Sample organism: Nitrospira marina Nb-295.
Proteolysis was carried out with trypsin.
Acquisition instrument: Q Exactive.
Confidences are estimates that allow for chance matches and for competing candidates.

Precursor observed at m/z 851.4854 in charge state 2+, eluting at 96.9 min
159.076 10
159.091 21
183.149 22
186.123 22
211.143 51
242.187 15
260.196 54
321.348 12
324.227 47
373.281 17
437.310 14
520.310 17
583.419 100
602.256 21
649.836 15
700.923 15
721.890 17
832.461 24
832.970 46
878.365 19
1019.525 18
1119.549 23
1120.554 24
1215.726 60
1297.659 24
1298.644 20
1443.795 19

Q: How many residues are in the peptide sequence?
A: Residues: 14.

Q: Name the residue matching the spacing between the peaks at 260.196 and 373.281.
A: They sit 113.085 apart, and that matches leucine or isoleucine (L/I) (residue mass 113.084).

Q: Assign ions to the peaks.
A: 260.196 y2 +IK, 373.281 y3 +L, 583.419 y5 +PL, 1215.726 y10, 700.923 y12(2+) +GK, 602.256 b5, 878.365 b7 +FE, 1119.549 b9 +KL, 721.890 b12(2+) +PLL, 242.187 y2-18, 183.149 LP-28 internal, 186.123 GK internal, 211.143 LP internal, 324.227 LPL internal, 437.310 LPLL internal, 159.091 Imm-W, 1120.554 b9 13C

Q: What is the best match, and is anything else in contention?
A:
- WDGKDFEKLPLLIK (prob. 0.99)

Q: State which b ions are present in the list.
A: b5, b7, b9 and b12.

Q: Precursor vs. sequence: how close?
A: The calculated m/z equals 851.4823; accordingly, the error equals +3.6 ppm.